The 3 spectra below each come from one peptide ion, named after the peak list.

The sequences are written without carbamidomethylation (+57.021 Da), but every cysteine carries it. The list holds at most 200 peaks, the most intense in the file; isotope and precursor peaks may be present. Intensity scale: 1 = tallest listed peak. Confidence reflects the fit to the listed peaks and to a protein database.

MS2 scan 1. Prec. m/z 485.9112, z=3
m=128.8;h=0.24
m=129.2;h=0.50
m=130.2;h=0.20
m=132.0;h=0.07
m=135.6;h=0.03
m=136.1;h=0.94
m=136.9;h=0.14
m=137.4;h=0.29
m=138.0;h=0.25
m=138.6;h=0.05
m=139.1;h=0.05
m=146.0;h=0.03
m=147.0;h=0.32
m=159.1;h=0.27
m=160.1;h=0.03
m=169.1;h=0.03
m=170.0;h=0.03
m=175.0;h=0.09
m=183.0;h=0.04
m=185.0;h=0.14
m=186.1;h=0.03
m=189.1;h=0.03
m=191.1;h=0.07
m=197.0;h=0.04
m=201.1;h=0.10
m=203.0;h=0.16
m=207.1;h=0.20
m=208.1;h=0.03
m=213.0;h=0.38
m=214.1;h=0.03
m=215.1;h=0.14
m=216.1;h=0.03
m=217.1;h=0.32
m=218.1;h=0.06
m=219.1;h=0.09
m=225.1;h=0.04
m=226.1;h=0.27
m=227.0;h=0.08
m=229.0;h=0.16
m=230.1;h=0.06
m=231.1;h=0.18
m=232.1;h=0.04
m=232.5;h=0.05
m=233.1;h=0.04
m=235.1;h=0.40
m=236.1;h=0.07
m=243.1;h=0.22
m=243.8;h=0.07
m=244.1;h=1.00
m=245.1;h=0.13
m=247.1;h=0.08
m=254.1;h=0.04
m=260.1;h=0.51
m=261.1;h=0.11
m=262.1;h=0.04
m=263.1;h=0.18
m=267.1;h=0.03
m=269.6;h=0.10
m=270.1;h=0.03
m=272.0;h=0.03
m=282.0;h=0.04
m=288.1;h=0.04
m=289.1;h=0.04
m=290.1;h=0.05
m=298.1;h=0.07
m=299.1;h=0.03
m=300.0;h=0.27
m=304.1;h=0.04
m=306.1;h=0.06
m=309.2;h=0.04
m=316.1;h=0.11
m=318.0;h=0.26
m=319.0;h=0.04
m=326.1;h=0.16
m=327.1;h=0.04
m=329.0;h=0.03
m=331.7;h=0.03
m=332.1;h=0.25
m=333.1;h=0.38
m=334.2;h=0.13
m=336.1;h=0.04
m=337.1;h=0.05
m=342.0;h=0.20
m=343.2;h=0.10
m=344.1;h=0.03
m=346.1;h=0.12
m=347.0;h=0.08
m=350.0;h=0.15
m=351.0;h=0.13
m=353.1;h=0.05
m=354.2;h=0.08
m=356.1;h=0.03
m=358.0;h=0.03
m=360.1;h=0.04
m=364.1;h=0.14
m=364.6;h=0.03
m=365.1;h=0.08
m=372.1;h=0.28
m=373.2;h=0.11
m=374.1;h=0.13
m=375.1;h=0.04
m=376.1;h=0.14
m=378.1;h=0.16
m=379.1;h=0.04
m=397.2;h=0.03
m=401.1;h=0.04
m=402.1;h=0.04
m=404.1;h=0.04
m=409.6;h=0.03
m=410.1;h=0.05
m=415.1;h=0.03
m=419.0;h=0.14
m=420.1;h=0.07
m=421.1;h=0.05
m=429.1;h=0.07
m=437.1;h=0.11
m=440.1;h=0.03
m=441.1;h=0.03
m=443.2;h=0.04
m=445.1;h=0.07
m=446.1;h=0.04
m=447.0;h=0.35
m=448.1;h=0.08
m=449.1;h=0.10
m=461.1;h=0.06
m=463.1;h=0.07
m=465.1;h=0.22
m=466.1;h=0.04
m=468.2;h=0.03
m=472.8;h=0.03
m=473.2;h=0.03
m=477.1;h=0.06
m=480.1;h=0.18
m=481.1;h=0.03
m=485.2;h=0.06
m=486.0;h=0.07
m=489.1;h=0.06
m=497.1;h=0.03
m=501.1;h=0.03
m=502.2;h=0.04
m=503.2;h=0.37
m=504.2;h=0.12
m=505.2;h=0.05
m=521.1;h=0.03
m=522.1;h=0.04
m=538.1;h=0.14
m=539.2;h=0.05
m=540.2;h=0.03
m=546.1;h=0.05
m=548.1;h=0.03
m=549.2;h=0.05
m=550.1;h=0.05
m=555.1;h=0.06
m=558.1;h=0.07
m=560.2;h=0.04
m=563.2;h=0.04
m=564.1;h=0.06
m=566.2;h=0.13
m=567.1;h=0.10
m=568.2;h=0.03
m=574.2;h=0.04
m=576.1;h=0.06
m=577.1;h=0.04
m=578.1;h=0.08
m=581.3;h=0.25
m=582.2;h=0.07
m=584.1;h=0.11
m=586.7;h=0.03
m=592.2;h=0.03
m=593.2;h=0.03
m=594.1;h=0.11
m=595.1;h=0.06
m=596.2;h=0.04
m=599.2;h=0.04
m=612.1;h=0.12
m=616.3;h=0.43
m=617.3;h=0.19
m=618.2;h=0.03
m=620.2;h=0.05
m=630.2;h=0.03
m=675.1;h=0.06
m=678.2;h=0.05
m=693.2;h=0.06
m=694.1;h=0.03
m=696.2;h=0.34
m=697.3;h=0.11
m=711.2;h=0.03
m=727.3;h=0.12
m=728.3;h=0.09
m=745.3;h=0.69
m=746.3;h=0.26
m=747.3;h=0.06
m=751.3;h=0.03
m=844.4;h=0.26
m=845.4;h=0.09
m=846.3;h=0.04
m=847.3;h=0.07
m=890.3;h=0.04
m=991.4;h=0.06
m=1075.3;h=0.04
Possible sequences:
1. FDDSFVEIMKPK: 99%
Peak assignments:
ion	m/z
y1	147.0
y2	244.1
y3	372.1
y4	503.2
y5	616.3
y6	745.3
y7	844.4
b2	263.1
b3	378.1
b4	465.1
b5	612.1
b6	711.2
b4-H2O	447.0
b5-H2O	594.1
a2	235.1
a3	350.0
a5	584.1
a4 or y11^3	437.1
p-H2O^3	480.1
b3 isotope	379.1
b4-H2O isotope	448.1
b4 isotope	466.1
y4 isotope	504.2
y5 isotope	617.3
y6 isotope	746.3
y7 isotope	845.4

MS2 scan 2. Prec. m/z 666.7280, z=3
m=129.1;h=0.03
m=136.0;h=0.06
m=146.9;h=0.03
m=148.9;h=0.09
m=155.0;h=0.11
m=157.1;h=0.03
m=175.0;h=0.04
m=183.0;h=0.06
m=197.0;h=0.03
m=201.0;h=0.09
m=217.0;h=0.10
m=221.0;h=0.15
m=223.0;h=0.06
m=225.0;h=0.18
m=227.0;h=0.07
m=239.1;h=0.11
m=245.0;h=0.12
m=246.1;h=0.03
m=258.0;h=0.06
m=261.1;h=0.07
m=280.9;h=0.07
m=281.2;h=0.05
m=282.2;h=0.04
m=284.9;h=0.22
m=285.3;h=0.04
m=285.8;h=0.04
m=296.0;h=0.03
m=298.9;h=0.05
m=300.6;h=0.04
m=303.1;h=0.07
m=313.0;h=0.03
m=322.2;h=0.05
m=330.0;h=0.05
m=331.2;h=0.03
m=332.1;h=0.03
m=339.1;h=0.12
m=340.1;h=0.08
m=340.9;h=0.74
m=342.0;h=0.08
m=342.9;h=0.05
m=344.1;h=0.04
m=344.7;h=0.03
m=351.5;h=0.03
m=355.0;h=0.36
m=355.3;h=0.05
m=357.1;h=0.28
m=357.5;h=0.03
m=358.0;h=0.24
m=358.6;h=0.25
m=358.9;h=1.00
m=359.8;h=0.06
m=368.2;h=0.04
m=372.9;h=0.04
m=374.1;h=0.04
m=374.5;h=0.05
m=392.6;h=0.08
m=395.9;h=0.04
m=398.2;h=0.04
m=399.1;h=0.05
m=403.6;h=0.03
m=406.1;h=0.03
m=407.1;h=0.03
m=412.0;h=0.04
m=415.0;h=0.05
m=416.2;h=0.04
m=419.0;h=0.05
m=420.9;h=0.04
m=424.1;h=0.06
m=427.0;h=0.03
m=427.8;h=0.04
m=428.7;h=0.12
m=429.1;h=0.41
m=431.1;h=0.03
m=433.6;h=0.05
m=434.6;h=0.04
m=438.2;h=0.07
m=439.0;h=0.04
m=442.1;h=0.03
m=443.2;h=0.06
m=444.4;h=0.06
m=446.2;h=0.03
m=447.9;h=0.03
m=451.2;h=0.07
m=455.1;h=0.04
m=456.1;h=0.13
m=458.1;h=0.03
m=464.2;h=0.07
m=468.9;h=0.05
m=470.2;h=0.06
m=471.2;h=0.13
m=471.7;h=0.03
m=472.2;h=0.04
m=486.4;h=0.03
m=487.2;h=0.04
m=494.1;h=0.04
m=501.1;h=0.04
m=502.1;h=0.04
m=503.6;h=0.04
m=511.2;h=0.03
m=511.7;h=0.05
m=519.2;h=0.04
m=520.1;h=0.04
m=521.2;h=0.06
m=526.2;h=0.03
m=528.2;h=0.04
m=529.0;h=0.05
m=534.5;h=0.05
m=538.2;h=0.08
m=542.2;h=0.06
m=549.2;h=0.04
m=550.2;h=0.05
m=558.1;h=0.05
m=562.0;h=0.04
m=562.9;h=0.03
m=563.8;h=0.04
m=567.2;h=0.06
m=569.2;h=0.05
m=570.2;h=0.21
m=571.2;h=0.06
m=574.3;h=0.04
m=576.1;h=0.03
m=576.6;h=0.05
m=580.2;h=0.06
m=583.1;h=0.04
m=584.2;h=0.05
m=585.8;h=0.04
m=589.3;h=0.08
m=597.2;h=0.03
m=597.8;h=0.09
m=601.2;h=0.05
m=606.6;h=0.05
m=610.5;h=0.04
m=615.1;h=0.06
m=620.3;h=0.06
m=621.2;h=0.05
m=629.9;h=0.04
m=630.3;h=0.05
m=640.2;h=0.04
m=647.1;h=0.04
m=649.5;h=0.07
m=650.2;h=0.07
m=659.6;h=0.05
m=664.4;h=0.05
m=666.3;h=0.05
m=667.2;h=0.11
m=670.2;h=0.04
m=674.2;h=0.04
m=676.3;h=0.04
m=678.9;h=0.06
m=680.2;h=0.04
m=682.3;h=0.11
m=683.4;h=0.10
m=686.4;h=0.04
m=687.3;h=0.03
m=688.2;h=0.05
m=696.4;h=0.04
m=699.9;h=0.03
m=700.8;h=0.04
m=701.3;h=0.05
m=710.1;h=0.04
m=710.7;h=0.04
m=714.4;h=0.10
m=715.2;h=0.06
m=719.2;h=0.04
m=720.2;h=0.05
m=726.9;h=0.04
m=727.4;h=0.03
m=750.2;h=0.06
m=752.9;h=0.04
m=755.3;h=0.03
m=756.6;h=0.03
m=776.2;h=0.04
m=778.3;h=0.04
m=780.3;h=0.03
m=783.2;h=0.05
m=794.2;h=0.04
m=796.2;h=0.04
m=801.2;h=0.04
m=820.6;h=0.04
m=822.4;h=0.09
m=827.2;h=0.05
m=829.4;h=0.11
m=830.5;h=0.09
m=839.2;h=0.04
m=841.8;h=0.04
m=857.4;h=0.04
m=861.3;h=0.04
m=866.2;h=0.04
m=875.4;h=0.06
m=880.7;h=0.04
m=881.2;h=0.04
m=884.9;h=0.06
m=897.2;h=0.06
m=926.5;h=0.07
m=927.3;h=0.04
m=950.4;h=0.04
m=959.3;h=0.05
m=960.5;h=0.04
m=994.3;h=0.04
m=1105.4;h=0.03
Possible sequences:
1. FPIQEVSTGIPFIIVPLK: 99%
Peak assignments:
ion	m/z
y3	357.1
y4	456.1
y6	682.3
y7	829.4
b2	245.0
b6	714.4
y3-H2O	339.1
b9-H2O^2	471.2
a2	217.0
b6 isotope	715.2

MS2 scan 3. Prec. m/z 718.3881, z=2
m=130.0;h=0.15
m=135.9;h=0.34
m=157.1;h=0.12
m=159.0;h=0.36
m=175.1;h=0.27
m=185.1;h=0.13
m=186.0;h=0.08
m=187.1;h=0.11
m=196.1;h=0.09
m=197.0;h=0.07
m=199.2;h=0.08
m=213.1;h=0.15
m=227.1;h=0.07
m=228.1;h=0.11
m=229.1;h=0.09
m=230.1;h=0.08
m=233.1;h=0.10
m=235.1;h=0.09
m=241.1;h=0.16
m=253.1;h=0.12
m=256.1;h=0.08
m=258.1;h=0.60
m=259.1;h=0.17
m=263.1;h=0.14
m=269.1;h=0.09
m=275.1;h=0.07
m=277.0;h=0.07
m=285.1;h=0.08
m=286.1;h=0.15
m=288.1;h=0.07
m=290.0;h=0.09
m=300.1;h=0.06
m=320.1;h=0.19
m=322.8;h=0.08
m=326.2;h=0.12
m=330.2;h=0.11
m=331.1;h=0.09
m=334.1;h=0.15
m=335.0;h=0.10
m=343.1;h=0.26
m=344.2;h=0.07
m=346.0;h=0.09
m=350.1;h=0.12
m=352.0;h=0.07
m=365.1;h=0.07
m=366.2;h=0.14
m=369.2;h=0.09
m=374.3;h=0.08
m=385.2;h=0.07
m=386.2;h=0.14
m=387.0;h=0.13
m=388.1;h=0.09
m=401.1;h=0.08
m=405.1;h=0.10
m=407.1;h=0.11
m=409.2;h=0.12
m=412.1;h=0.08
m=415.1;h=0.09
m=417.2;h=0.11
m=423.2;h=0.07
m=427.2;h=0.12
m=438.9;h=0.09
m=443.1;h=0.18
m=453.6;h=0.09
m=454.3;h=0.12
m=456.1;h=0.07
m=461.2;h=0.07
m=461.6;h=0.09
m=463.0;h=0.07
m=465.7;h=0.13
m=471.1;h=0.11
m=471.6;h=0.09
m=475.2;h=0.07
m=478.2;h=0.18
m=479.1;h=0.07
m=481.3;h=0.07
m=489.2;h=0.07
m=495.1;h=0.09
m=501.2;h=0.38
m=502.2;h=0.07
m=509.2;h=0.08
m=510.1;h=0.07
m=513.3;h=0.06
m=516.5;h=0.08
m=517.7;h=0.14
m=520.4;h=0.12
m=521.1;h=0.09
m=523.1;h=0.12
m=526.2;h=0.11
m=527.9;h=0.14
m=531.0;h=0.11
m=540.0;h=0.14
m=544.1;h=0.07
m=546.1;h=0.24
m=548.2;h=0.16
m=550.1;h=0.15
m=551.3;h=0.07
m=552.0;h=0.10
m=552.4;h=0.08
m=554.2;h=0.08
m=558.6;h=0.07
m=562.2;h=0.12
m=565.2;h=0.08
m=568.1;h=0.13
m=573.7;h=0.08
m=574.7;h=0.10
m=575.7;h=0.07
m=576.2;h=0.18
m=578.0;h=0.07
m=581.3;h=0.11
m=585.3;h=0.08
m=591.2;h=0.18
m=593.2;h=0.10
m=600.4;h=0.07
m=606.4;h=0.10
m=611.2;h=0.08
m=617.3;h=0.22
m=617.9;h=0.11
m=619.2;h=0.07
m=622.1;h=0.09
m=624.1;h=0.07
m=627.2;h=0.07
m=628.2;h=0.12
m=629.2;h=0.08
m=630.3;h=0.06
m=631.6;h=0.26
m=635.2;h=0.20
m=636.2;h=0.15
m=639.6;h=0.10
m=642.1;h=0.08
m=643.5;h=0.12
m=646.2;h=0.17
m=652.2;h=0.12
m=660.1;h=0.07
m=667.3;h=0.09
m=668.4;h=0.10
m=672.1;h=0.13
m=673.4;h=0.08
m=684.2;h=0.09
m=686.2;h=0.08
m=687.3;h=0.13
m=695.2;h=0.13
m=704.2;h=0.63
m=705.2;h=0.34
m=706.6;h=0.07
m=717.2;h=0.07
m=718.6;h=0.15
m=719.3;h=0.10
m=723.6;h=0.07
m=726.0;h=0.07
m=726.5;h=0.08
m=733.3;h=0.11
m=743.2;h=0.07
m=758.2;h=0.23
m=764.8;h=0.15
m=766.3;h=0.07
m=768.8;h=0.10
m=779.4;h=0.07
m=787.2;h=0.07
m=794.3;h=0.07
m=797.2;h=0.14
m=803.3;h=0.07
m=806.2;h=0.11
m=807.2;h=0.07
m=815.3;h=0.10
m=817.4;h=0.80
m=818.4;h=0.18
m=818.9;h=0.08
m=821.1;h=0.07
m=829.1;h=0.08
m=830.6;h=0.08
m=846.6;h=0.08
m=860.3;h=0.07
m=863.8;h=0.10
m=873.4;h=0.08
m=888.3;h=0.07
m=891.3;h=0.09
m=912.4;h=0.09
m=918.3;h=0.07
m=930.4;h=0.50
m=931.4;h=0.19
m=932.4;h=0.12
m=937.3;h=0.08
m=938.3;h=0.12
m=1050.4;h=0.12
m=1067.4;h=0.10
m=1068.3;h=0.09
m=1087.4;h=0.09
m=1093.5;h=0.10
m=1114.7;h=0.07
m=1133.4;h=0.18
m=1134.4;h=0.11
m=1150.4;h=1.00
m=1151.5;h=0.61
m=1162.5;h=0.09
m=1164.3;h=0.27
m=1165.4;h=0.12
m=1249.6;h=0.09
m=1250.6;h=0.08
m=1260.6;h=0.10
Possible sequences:
1. WVGYLLSAENKR: 99%
Peak assignments:
ion	m/z
y1	175.1
y3	417.2
y5	617.3
y6	704.2
y7	817.4
y8	930.4
y9	1093.5
y10	1150.4
y11	1249.6
b3	343.1
b5	619.2
b10	1133.4
y2-H2O	285.1
a2	258.1
a4	478.2
a5	591.2
b2 or y2-NH3	286.1
Imm-Y	135.9
y6 isotope	705.2
y7 isotope	818.4
y8 isotope	931.4
b10 isotope	1134.4
y10 isotope	1151.5
y11 isotope	1250.6

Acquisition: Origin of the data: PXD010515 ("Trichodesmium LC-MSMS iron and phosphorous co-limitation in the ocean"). This one is from Trichodesmium erythraeum IMS101. Sample details: strain: IMS101. The peptides result from digestion with trypsin. Instrument used: Orbitrap Fusion. MS2 resolution: low (0.5 m/z tolerance).